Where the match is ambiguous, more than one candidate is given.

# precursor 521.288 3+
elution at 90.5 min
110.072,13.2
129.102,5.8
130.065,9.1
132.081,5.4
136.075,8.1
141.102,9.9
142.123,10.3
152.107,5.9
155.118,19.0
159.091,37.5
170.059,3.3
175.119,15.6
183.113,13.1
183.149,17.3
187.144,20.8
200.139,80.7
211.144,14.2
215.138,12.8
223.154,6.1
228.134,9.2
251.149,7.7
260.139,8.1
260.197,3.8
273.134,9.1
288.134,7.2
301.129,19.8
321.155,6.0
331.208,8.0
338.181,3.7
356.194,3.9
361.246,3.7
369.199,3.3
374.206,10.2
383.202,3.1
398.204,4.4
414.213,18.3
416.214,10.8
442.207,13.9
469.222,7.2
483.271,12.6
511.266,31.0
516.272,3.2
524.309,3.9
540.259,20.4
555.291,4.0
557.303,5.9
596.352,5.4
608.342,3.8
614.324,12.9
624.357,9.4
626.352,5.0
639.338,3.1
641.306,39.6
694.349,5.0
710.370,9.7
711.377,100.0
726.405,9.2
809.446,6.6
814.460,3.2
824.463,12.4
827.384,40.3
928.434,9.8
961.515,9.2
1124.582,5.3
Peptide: NIPIYHIPGPEGVR 0.99
Modified residues: none
Matched intensity: 43%
Backbone bonds with an ion: 10 of 13
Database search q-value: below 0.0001
Order taken from the database: P3-I4, P10-E11, G12-V13
Assignments: Imm-H (110.072), Imm-Y (136.075), y1 (175.119), a2 (200.139), b2 (228.134), y3 (331.208), y7^2 (356.194), internal PIY (374.206), internal IYH (414.213), y13^3 (483.271), internal PIYH (511.266), y5 (557.303), y6 (614.324), y7-17 (694.349), y7 (711.377), y8 (824.463), y9 (961.515), y10 (1124.582)
Probable second peptide in the scan: DKATPLQVADYTLK/3 at m/z 521.62, with y2 (260.197), y3 (361.246), b4 (416.214), y4 (524.309), b6 (626.352), y5 (639.338), y6 (710.370)

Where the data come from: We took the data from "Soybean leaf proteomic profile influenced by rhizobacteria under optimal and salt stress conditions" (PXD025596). In terms of species, the sample is from Glycine max. Sample details: material: leaf; setting: growth chamber, vermiculite; time: 28 days after planting. Peptides were produced with trypsin as the protease. Spectra from Q Exactive HF.